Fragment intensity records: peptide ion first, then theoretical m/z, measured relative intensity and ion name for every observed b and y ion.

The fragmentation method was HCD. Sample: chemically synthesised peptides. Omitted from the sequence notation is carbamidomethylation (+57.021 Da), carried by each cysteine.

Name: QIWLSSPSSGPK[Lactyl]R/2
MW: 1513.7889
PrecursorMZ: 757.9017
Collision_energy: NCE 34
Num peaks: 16
175.119 35 y1
242.150 37 b2
400.717 3 y7++
428.229 15 b3
472.288 4 y3
529.309 8 y4
541.313 4 b4
616.341 2 y5
703.373 12 y6
715.377 4 b6
800.426 71 y7
887.458 44 y8
899.462 4 b8
974.490 100 y9
1087.574 49 y10
1273.654 70 y11

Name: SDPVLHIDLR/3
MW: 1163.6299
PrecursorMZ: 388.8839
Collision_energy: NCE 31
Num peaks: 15
175.119 51 y1
202.119 7 y3++
203.066 38 b2
258.661 2 y4++
288.203 100 y2
327.190 39 y5++
383.732 42 y6++
403.230 25 y3
433.266 36 y7++
481.793 71 y8++
516.314 43 y4
539.306 4 y9++
653.373 44 y5
766.457 39 y6
865.525 4 y7

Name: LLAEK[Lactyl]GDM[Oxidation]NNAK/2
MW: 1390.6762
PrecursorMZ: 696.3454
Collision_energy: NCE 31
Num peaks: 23
147.113 26 y1
218.150 11 y2
227.175 100 b2
298.213 31 b3
332.193 8 y3
400.213 1 b7++
427.255 7 b4
446.236 16 y4
473.731 3 b8++
483.221 30 y8++
547.743 6 y9++
583.261 9 y10++
593.271 19 y5
627.371 2 b5
639.803 3 y11++
684.393 1 b6
708.298 9 y6
765.320 87 y7
946.455 1 b8
965.436 43 y8
1094.478 27 y9
1165.515 64 y10
1278.599 5 y11

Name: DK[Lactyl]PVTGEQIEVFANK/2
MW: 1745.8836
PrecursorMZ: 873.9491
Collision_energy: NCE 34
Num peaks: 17
147.113 23 y1
261.156 31 y2
316.150 86 b2
332.193 28 y3
413.203 17 b3
479.261 66 y4
578.330 43 y5
707.372 43 y6
716.378 30 y13++
820.456 22 y7
948.515 21 y8
1077.557 10 y9
1134.579 54 y10
1235.627 100 y11
1268.637 6 b11
1334.695 19 y12
1431.748 82 y13

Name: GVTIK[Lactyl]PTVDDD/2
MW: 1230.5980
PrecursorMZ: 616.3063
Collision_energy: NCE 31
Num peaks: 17
134.045 26 y1
157.097 71 b2
249.072 49 y2
258.145 68 b3
286.176 1 b5++
364.099 18 y3
371.229 25 b4
463.167 16 y4
492.274 3 b9++
538.261 3 y9++
564.215 7 y5
571.345 22 b5
661.268 100 y6
668.398 1 b6
769.445 22 b7
861.384 24 y7
868.514 3 b8

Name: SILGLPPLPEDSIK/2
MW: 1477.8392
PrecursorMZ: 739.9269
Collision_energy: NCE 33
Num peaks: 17
147.113 3 y1
201.123 21 b2
260.197 1 y2
314.207 6 b3
347.229 2 y3
371.229 20 b4
449.748 1 y8++
462.256 2 y4
484.313 1 b5
498.274 28 y9++
688.351 25 y6
801.435 3 y7
898.488 13 y8
995.541 100 y9
1108.625 1 y10
1165.646 6 y11
1278.730 2 y12

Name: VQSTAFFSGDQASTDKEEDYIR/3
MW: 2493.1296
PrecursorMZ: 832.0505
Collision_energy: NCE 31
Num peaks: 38
175.119 37 y1
228.134 100 b2
288.203 7 y2
315.166 24 b3
348.172 9 y5++
451.266 36 y3
487.251 9 b5
584.778 3 y9++
628.294 7 y10++
634.320 4 b6
663.812 4 y11++
695.336 19 y5
727.842 6 y12++
785.355 4 y13++
813.866 27 y14++
824.378 28 y6
857.382 29 y15++
930.916 59 y16++
952.473 20 y7
1004.450 42 y17++
1039.969 38 y18++
1040.468 25 b10
1067.500 17 y8
1090.493 6 y19++
1103.974 3 b20++
1134.009 49 y20++
1160.516 1 b21++
1168.527 9 b11
1168.548 9 y9
1239.564 10 b12
1255.580 29 y10
1326.596 13 b13
1326.617 13 y11
1454.676 4 y12
1569.703 5 y13
1626.724 4 y14
1713.756 9 y15
1860.825 1 y16

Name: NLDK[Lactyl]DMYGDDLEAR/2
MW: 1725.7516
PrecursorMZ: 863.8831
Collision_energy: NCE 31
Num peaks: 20
175.119 27 y1
228.134 64 b2
246.156 38 y2
343.161 25 b3
375.199 26 y3
488.283 33 y4
543.277 13 b4
603.310 33 y5
658.304 16 b5
692.806 1 y11++
718.337 13 y6
775.358 100 y7
789.345 6 b6
938.421 73 y8
952.408 4 b7
1069.462 56 y9
1184.489 68 y10
1384.605 26 y11
1481.610 1 b12
1499.632 36 y12

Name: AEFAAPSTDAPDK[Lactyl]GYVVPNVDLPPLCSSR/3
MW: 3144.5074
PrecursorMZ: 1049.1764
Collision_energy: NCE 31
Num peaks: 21
175.119 100 y1
201.087 27 b2
311.652 12 y5++
348.155 30 b3
408.705 7 y7++
419.193 43 b4
490.230 74 b5
622.298 23 y5
775.362 34 b8
890.389 46 b9
961.426 17 b10
1058.479 25 b11
1093.052 50 y19++
1143.583 3 y10
1173.506 19 b12
1186.083 13 y21++
1319.158 15 b25++
1328.650 16 y24++
1354.678 8 y12
1430.643 36 b14
1791.844 10 b17

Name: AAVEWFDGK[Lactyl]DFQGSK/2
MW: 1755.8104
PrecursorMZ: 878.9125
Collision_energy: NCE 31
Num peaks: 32
143.081 42 b2
147.113 12 y1
234.145 16 y2
242.150 90 b3
291.166 50 y3
371.193 54 b4
419.225 24 y4
441.222 2 y7++
469.733 1 y8++
527.246 2 y9++
557.272 19 b5
566.293 41 y5
600.780 3 y10++
669.804 1 b11++
681.320 47 y6
693.820 5 y11++
704.340 9 b6
758.341 1 y12++
762.344 1 b13++
807.875 1 y13++
819.367 2 b7
876.389 1 b8
881.436 11 y7
938.458 74 y8
1053.485 81 y9
1076.505 2 b9
1200.553 100 y10
1338.600 1 b11
1386.632 56 y11
1515.675 15 y12
1610.712 1 b14
1614.743 2 y13

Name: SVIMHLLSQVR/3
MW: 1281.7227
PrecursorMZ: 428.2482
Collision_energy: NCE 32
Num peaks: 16
175.119 17 y1
187.108 33 b2
245.143 6 y4++
274.187 3 y2
402.246 17 y3
426.756 100 y7++
489.278 35 y4
492.276 28 y8++
548.818 48 y9++
568.291 5 b5
598.353 7 y10++
602.362 59 y5
681.375 1 b6
715.446 65 y6
852.505 24 y7
983.545 2 y8